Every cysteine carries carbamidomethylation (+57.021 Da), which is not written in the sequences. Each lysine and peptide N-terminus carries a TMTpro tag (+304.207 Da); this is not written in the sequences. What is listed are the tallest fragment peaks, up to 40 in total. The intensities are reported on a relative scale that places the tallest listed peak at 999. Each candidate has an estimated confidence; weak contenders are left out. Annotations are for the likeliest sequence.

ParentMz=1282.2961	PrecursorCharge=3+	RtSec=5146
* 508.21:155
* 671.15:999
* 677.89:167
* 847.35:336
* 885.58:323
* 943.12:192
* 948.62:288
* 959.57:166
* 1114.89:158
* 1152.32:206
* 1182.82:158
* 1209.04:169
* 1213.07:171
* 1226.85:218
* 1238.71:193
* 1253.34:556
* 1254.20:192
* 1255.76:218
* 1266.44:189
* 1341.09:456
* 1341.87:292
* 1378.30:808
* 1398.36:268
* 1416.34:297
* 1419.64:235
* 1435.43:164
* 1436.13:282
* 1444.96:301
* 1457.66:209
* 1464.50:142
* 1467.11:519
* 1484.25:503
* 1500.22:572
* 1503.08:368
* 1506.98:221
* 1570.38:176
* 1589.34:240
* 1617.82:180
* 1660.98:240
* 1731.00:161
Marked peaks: [(847.35, "y5"), (671.15, "y10^2"), (885.58, "y14^2"), (943.12, "y15^2 +D"), (1253.34, "b19^2"), (1378.30, "b22^2 +PPG"), (1435.43, "b23^2 +I"), (959.57, "y6-NH3"), (1341.09, "b21-H2O^2 or y10")]
Best candidate: NPVNYFAEVEQM[+15.9949]AFDPSNMPPGIEPSPDK (toss-up); or NPVNYFAEVEQMAFDPSNM[+15.9949]PPGIEPSPDK (long shot)
Measured neutral mass: 3843.866 Da

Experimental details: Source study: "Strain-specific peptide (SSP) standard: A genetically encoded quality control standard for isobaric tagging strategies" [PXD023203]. Sample organism: Mus musculus. Mouse liver proteins digested with trypsin, peptides labelled with TMTpro 16-plex, pooled 1:1 across channels, C18 SPE; Orbitrap Eclipse LC-MS with hrMS2, SPS-MS3 or RTS-MS3 acquisition, with or without FAIMS. Experimental condition: material: liver; mixed channels: liver from 8 mouse strains (129S1/SvImJ, A/J, C57BL/6J, CAST/EiJ, NOD/ShiLtJ, NZO/HlLtJ, PWK/PhJ, WSB/EiJ). Peptides were produced with trypsin as the protease. Fragmentation by CID; spectra measured on Orbitrap Eclipse. Fragment masses are of low resolution, good to about 0.5 m/z.